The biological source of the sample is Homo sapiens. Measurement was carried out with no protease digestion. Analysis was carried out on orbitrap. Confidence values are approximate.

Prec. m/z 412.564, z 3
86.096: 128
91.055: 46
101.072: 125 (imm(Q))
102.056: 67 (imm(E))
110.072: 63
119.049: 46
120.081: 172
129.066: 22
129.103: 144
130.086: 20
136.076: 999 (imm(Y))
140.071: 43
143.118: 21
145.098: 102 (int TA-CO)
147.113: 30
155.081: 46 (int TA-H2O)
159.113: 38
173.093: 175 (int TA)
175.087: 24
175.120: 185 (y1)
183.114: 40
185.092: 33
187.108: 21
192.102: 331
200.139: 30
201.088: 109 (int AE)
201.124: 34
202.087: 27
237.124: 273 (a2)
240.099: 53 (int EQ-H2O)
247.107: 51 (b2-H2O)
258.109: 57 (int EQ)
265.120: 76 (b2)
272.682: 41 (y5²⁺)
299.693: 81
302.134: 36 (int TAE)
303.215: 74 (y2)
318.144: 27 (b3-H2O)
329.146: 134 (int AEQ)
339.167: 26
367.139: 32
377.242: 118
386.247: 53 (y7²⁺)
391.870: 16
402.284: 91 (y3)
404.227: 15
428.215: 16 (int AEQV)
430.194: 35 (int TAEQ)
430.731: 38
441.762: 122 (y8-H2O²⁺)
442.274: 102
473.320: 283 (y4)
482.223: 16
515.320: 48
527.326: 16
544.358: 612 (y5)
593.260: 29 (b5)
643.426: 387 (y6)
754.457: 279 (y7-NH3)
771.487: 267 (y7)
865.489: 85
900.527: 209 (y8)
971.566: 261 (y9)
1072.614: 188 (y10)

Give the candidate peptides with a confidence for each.
YTAEQVAAVKR
Assignment confidence: very high, 99%
Other contenders: none found